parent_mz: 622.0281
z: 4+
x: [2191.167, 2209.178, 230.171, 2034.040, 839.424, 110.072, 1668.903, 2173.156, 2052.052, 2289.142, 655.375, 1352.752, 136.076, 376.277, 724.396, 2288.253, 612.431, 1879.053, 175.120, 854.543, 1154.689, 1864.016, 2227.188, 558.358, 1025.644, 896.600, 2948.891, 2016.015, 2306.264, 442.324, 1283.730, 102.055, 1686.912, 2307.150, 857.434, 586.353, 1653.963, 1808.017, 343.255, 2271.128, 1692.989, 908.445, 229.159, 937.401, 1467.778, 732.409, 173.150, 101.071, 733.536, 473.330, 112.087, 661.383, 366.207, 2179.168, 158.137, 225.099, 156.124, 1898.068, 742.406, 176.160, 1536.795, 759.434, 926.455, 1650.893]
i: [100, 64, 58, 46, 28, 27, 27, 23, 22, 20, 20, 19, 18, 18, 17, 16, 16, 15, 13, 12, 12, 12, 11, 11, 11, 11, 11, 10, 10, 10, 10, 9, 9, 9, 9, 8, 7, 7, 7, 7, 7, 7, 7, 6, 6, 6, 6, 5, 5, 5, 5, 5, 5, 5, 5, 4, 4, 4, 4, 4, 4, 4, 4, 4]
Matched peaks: 376.277: y1 +K(tmt); 733.536: y2 +K(tmt); 896.600: y3 +Y; 1025.644: y4 +E; 1154.689: y5 +E; 1283.730: y6 +E; 229.159: b2++ +(tmt)-AR; 586.353: b3 +E; 1352.752: y7-H3PO4; 1467.778: y8-H3PO4; 655.375: b4-H3PO4; 937.401: b6-H3PO4; 558.358: a3; 102.055: immonium E; 112.087: immonium R-NH3; 136.076: immonium Y; 230.171: intact tag
Top hit: (tmt)-ARES(ph)S(ph)DS(ph)EEEYK(tmt)K(tmt) (prob. 0.90)
PTMs: a TMT 6/10/11-plex tag on the N-terminus, phosphorylation on S4, phosphorylation on S5, phosphorylation on S7, a TMT 6/10/11-plex tag on K12 and a TMT 6/10/11-plex tag on K13; Molecular formula: C87[13C]12H163N21[15N]3O43P3; Error: +0.0 ppm; Share of listed intensity explained: 26%; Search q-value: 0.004; Precursor neutral mass: 2484.083 Da; Stretches of unproven order: A1-R2, S4-S7

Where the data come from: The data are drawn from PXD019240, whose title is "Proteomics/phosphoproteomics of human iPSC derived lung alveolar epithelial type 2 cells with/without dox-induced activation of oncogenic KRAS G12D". Origin (species): Homo sapiens. Conditions of this sample: strain: iPSC line with NKX2-1 GFP and SFTPC tdTomato reporters; material: iPSC-derived alveolar epithelial type 2 cells; genotype: doxycycline-inducible KRAS G12D in AAVS1; extract: phosphopeptide enrichment; tmt mix: doxycycline vs vehicle. Protease for the digest: trypsin. Data acquired on Q Exactive HF-X. Charge deconvolution was applied to those fragments whose charge was readable.